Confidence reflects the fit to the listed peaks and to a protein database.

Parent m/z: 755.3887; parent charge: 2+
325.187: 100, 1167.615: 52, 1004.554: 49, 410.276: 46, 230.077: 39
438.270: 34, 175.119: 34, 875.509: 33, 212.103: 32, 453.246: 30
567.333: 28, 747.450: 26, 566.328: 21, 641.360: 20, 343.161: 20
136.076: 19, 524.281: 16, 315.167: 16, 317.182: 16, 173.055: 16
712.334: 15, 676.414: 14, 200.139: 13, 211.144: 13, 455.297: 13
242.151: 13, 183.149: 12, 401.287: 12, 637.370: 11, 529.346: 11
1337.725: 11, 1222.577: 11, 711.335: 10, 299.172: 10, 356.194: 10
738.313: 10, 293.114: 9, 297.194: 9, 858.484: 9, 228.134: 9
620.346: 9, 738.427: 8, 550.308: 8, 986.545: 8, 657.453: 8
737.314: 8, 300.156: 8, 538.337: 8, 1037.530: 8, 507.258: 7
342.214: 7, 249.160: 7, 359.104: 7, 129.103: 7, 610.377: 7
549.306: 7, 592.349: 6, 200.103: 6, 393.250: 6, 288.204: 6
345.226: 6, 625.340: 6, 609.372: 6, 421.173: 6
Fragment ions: 175.12 -> y1, 288.20 -> y2, 401.29 -> y3, 529.35 -> y4, 676.41 -> y5, 747.45 -> y6, 875.51 -> y7, 1004.55 -> y8, 1167.62 -> y9, 1337.73 -> y11, 173.06 -> b1, 230.08 -> b2, 343.16 -> b3, 1222.58 -> b10, 858.48 -> y7-NH3, 986.55 -> y8-H2O, 315.17 -> a3, 421.17 -> int(YEQ), 136.08 -> Y immonium
Plausible peptides:
1) [Carbamyl]-EGLYEQAFQLLR	almost certain
Formula: C68H104N18O21
Theoretical neutral mass: 1508.7623 Da
Share of listed intensity explained: 38%
Bonds covered: 11 of 11
From protein: Tumor necrosis factor receptor type 1-associated DEATH domain protein (TRADD, Q15628)
Protein positions: 259-270
Precursor neutral mass: 1508.763 Da

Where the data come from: Material from Homo sapiens was analysed. Experimental condition: clinical group: histologically normal; time: adult; material: CD4+ T cells; extract: basic reversed-phase peptide fractionation; method: basic reversed-phase fractionation, LTQ Orbitrap Elite; fraction: 14. enzyme=trypsin. The experiment used HCD for fragmentation.